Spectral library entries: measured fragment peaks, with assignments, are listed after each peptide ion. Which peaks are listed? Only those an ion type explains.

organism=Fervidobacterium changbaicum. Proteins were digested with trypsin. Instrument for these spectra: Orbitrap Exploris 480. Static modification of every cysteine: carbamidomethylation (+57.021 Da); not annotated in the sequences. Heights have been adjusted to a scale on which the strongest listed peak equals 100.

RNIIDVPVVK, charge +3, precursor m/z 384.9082
```text
1) 129.102:25 (y1-H2O)
2) 130.087:9 (y1-NH3)
3) 147.113:22 (y1)
4) 169.134:25 (int(VP-CO))
5) 187.109:7 (int(DV-CO))
6) 197.128:53 (int(VP))
7) 201.124:3 (int(ID-CO))
8) 215.102:4 (int(DV))
9) 221.655:24 (y4++)
10) 228.173:4 (y2-H2O)
11) 229.120:5 (int(ID))
12) 243.158:4 (a2)
13) 246.182:39 (y2)
14) 271.151:51 (b2)
15) 271.186:3 (y5++)
16) 296.198:22 (int(VPV))
17) 312.156:9 (int(DVP))
18) 345.253:6 (y3)
19) 356.240:100 (a3)
20) 411.226:5 (int(DVPV))
21) 442.303:67 (y4)
22) 497.320:6 (b4)
23) 541.377:8 (y5)
24) 595.323:5 (b5-NH3)
25) 612.346:73 (b5)
26) 656.396:29 (y6)
27) 711.423:4 (b6)
```
P(correct): 99%

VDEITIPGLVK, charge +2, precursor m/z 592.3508
```text
1) 129.102:10 (y1-H2O)
2) 130.086:3 (y1-NH3)
3) 143.117:7 (int(GL-CO))
4) 147.112:6 (y1)
5) 155.082:4 (int(PG))
6) 171.113:5 (int(GL))
7) 187.108:23 (a2)
8) 187.144:6 (int(IT-CO))
9) 197.128:9 (int(IT-H2O))
10) 215.102:61 (b2)
11) 215.139:14 (int(IT))
12) 217.079:5 (int(DE-CO))
13) 243.135:4 (int(EI))
14) 245.077:20 (int(DE))
15) 246.181:5 (y2)
16) 268.165:19 (int(IPG))
17) 316.150:5 (a3)
18) 344.144:34 (b3)
19) 358.163:4 (int(DEI))
20) 367.233:19 (int(PGLV))
21) 513.338:100 (y5)
22) 626.420:14 (y6)
23) 727.469:38 (y7)
24) 840.553:16 (y8)
25) 969.591:6 (y9)
```
P(correct): 99%

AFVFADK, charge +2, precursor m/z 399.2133
```text
1) 120.081:100 (immonium F)
2) 129.102:27 (y1-H2O)
3) 130.086:9 (y1-NH3)
4) 147.113:16 (y1)
5) 191.118:62 (a2)
6) 219.113:23 (b2)
7) 219.149:18 (int(FV-CO))
8) 220.150:3 (int(FV-CO) isotope)
9) 247.146:16 (int(FV))
10) 262.140:22 (y2)
11) 333.177:21 (y3)
12) 334.140:6 (int(FAD))
13) 433.212:4 (int(VFAD))
14) 480.246:24 (y4)
15) 579.314:30 (y5)
16) 726.382:6 (y6)
```
P(correct): 99%